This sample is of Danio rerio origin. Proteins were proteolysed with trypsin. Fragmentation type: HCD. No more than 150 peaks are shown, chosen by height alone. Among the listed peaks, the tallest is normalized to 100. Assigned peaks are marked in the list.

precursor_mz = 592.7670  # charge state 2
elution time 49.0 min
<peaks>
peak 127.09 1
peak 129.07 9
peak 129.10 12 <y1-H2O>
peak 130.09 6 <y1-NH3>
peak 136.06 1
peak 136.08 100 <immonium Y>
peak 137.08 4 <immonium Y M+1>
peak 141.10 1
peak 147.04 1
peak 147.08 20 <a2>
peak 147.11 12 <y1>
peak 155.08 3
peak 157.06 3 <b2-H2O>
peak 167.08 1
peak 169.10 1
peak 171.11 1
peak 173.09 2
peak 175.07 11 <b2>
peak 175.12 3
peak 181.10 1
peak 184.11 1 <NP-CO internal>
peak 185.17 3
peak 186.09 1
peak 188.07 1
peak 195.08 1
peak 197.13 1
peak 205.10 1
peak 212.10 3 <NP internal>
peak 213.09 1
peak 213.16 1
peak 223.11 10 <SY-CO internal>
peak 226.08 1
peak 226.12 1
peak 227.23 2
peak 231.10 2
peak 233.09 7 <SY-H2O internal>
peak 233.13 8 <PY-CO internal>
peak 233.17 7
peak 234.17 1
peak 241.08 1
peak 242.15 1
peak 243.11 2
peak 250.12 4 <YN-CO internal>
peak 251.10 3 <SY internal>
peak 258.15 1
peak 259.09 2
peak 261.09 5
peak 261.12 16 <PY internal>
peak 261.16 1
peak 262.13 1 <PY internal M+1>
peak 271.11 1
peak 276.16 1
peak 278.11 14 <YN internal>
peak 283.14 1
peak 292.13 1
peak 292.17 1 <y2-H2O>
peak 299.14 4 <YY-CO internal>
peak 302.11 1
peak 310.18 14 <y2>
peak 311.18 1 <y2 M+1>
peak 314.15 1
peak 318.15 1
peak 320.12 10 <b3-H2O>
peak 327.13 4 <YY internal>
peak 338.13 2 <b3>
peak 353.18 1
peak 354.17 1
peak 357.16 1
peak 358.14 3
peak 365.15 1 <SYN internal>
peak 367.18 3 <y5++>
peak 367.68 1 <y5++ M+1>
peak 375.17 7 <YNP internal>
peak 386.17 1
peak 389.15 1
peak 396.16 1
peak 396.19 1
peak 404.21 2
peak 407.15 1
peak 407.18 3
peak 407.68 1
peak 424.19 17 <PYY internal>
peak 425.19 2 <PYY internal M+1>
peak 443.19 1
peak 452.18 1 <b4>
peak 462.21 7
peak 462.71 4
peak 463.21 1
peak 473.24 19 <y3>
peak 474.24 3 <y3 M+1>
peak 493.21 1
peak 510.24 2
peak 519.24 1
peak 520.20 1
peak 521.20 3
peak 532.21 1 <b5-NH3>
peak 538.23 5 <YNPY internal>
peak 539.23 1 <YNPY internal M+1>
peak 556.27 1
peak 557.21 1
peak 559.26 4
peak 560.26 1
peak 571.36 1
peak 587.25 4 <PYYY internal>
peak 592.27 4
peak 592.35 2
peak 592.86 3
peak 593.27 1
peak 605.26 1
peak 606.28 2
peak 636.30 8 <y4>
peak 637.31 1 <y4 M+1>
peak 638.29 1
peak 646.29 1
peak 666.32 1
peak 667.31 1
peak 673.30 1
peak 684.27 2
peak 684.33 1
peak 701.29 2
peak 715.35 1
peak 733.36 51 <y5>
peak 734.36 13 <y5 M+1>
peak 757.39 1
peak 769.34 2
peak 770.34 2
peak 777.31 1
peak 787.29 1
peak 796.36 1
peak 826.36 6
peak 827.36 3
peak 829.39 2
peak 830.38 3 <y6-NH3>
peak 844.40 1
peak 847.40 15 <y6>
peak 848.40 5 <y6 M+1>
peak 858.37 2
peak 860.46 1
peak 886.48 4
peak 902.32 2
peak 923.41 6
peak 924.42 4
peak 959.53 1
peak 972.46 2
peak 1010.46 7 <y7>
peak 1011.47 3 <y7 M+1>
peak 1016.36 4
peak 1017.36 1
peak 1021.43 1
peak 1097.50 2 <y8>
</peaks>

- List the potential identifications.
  {"SSYNPYYYK": 0.99}

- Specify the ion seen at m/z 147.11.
  At m/z 147.11 the ion is y1, which denotes the last residue (K), charge 1+.

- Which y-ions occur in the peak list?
  y1, y2, y3, y4, y5, y6, y7 and y8.